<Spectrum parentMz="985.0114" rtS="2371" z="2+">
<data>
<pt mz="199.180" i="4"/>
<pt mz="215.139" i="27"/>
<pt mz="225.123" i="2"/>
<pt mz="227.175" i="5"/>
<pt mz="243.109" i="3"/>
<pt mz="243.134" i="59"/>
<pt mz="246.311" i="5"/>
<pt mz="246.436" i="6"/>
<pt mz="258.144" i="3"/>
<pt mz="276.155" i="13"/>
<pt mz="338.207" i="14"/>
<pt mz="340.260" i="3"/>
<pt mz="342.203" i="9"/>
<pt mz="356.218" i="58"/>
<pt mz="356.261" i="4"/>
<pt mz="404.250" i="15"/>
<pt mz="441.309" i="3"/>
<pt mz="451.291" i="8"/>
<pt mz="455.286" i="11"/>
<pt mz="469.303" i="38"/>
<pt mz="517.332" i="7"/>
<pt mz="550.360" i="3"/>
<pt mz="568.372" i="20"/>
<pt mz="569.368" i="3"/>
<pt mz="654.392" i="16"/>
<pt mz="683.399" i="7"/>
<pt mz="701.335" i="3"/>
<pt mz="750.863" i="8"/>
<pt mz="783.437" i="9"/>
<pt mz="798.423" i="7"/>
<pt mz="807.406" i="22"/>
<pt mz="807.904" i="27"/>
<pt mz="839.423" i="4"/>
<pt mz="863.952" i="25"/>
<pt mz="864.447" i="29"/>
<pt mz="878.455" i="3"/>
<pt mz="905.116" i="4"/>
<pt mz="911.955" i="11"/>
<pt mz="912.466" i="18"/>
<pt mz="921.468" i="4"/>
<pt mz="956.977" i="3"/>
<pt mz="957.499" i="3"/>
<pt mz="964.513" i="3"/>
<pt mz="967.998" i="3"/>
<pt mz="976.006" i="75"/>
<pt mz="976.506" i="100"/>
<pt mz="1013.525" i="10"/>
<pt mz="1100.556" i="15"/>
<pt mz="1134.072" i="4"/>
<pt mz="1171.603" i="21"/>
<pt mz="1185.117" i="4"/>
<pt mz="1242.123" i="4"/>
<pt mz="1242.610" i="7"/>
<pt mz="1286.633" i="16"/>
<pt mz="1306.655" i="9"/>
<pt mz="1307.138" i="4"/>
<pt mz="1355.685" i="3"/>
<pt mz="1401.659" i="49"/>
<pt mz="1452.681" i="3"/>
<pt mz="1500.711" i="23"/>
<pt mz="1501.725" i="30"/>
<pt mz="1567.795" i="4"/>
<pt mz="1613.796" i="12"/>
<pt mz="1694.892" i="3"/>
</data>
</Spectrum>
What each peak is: 276.155 is y2; 404.250 is y3; 517.332 is y4; 654.392 is y5; 783.437 is y6; 912.466 is y7; 1013.525 is y8; 1100.556 is y9; 1171.603 is y10; 1286.633 is y11; 1401.659 is y12; 701.335 is y12²⁺; 1500.711 is y13; 750.863 is y13²⁺; 1613.796 is y14; 807.406 is y14²⁺; 863.952 is y15²⁺; 243.134 is b2; 356.218 is b3; 469.303 is b4; 568.372 is b5; 683.399 is b6; 798.423 is b7; 1452.681 is b13; 911.955 is b16²⁺; 258.144 is y2-H2O; 225.123 is b2-H2O; 338.207 is b3-H2O; 451.291 is b4-H2O; 550.360 is b5-H2O; 215.139 is a2; 441.309 is a4; 976.006 is prec-H2O²⁺; 976.506 is prec-NH3²⁺; 199.180 is int II-CO; 227.175 is int II; 340.260 is int IIL; 807.904 is y14²⁺ M+1; 864.447 is y15²⁺ M+1; 1501.725 is y13 M+1
Ranking:
1) EIILVDDASTEEHLKEK, 99%
Formula: C85H141N21O32 | Explained intensity: 88% | Bond coverage: 15 of 16 | Taxon: Homo sapiens | Precursor neutral mass: 1968.008 Da

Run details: Sample organism: Homo sapiens. The proteins underwent trypsin digestion. Peptides were fragmented with HCD.